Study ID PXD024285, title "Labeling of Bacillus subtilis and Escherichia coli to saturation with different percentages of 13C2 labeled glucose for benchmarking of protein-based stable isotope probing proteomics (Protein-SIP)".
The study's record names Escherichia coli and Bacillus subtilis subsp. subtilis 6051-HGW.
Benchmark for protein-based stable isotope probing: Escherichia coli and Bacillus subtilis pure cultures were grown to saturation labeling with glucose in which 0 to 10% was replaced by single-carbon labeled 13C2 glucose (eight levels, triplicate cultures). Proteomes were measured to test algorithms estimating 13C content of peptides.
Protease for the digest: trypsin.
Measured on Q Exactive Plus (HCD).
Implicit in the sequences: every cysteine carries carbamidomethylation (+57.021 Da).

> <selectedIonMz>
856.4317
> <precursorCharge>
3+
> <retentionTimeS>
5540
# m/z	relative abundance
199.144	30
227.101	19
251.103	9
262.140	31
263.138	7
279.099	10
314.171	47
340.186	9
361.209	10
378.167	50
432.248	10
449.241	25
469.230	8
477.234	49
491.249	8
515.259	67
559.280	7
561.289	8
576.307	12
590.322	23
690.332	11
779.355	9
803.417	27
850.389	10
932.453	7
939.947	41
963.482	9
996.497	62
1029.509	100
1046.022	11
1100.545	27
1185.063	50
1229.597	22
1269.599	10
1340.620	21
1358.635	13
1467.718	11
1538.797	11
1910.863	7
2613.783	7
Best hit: VVDYVLGSFTKEEAPEIEEAVDK [very strong]
Precursor error: +1.7 ppm
Bonds covered: 16 of 22
Protein match: Peptidyl-tRNA hydrolase (pth, P37470)
Measured neutral mass: 2566.273 Da
Assignments: 262.140: y2+, 361.209: y3+, 432.248: y4+, 561.289: y5+, 690.332: y6+, 803.417: y7+, 932.453: y8+, 1029.509: y9+, 515.259: y9++, 1100.545: y10+, 1229.597: y11+, 1358.635: y12+, 939.947: y17++, 996.497: y18++, 1046.022: y19++, 1185.063: y21++, 199.144: b2+, 314.171: b3+, 477.234: b4+, 576.307: b5+, 1467.718: b13+, 1538.797: b14+, 1340.620: y12-H2O+, 449.241: a4+, 227.101: internal-PE, 251.103: internal-DY-CO, 263.138: internal-YV, 279.099: internal-DY, 340.186: internal-PEI, 378.167: internal-VDY, 469.230: internal-PEIE, 491.249: internal-DYVL